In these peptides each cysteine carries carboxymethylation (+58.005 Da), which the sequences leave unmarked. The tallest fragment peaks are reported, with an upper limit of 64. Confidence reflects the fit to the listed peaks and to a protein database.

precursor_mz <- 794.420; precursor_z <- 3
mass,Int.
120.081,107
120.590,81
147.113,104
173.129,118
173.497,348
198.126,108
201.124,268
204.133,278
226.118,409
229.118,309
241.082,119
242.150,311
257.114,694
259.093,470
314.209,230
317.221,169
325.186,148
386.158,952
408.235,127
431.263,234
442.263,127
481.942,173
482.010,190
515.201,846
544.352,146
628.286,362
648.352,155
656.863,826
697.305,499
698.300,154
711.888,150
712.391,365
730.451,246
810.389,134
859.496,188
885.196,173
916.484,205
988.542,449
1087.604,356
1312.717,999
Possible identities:
#1 (+27.99)-EVEEISLLQPQVEESVLNLGK (90%)
Formula: C104H173N25O38
Calculated mass: 2380.2373 Da
Intensity explained: 82%
Bonds covered: 14 of 20
Protein match: Nucleolar protein 56 (NOP56, O00567)
Protein positions: 21-41
Taxon: Homo sapiens
Residues the ladder does not order: E1-V2, S6-Q9, P10-Q11, S15-V16
Peak labels:
147.113: y1
173.129: int IS-CO
198.126: int QP-CO
201.124: int IS
204.133: y2
226.118: int QP
229.118: a2
241.082: int EE-H2O
242.150: int LQ
257.114: b2
259.093: int EE
314.209: int ISL
317.221: y3
386.158: b3
431.263: y4
515.201: b4
544.352: y5
628.286: b5
648.352: y12-NH3++
656.863: y12++
697.305: b6-H2O
711.888: y13-H2O++
730.451: y7
810.389: b7-H2O
859.496: y8
988.542: y9
1087.604: y10
1312.717: y12

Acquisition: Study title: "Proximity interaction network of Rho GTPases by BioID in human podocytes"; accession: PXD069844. The sample is from Homo sapiens. The sample: material: immortalized podocytes, streptavidin pulldown; treatment: BioID bait Rac1; genotype: nucleotide-free mutant. Enzymatic digestion was performed using trypsin. Recorded on Orbitrap Fusion.